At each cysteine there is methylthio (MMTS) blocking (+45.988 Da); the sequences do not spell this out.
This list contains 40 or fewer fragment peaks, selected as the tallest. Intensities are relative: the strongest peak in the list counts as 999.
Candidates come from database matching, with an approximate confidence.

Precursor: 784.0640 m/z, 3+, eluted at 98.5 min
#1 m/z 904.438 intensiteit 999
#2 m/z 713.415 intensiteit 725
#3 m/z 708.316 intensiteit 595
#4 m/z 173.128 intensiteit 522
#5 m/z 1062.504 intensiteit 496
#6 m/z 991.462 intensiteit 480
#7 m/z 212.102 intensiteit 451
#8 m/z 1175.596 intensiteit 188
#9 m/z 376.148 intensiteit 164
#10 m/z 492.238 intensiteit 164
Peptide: KSVVAEVPYDSLASPVSENSGSK
Est. probability: 90%
Molecular formula: C101H164N26O38 | Calculated monoisotopic mass: 2349.1700 Da | Matched intensity: 80% | Cleavages seen: 7 of 22 | Observed mass: 2349.170 Da
Peaks accounted for:
* 376.148 = internal PYD
* 492.238 = y5
* 708.316 = y7
* 713.415 = b7
* 904.438 = y9
* 991.462 = y10
* 1062.504 = y11
* 1175.596 = b11

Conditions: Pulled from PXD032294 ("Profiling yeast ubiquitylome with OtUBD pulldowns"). Taxonomy: Saccharomyces cerevisiae. The sample: material: whole cell lysate, affinity pulldown eluate; medium: YPD; time: mid-exponential phase. Protein cleavage by trypsin. Analysis was carried out on Q Exactive.